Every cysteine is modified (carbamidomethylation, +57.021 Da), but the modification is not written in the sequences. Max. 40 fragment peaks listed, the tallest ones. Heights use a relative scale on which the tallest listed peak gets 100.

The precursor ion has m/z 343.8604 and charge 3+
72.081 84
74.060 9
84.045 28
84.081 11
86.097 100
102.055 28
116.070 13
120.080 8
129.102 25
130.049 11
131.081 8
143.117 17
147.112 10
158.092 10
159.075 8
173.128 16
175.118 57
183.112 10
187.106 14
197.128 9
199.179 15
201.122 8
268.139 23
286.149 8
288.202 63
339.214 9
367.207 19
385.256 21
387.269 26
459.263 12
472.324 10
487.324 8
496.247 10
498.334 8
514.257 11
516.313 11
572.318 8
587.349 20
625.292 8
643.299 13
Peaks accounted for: 72.081 [imm. V], 84.045 [imm. E-H2O], 86.097 [imm. L/I], 102.055 [a_1], 158.092 [y_1-NH3], 175.118 [y_1], 268.139 [b_2-H2O], 286.149 [b_2], 288.202 [y_2], 367.207 [b_3-H2O], 387.269 [y_3], 496.247 [b_4-H2O], 514.257 [b_4], 516.313 [y_4], 625.292 [b_5-H2O], 643.299 [b_5]
Candidate: ERVEEVLR
Conf.: confident
PTMs: none; Formula: C43H76N14O15; Theoretical neutral mass: 1028.5615 Da; Precursor mass error: -2.0 ppm; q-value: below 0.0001; Order taken from the database: E1-R2, V3-E4

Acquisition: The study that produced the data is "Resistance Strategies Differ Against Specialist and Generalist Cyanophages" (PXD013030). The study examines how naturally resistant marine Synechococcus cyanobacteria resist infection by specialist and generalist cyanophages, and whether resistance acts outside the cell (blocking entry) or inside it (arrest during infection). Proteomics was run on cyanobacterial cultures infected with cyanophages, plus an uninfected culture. Sample details: organism: Synechococcus; treatment: cyanophage infection. Digestion protease: trypsin. Recorded with HCD fragmentation (instrument: Q Exactive).